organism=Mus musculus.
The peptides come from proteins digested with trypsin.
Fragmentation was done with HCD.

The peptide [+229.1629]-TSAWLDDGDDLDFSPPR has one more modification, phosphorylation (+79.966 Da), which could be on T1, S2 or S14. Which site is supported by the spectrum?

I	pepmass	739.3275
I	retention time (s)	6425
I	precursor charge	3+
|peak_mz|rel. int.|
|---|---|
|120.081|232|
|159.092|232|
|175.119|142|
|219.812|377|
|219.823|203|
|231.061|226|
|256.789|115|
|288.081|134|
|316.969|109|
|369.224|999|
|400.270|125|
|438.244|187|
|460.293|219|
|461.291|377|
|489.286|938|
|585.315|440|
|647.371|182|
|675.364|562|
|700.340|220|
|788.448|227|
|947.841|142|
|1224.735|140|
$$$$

The location is S14: [+229.1629]-TSAWLDDGDDLDFS[+79.9663]PPR. Localization to S14 is in line with b3 at 489.286, b4 at 675.364 and b5 at 788.448; localization to S2 is not. Placement on S14 fits b3 at 489.286, b4 at 675.364 and b5 at 788.448; placement on T1 does not.

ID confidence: 99%
Matched peaks:
* 120.081 = imm F
* 159.092 = imm W
* 175.119 = y1
* 231.061 = internal DD
* 288.081 = internal DDG
* 369.224 = y3
* 438.244 = y4-H3PO4
* 461.291 = a3
* 489.286 = b3
* 585.315 = y5-H3PO4
* 647.371 = a4
* 675.364 = b4
* 700.340 = y6-H3PO4
* 788.448 = b5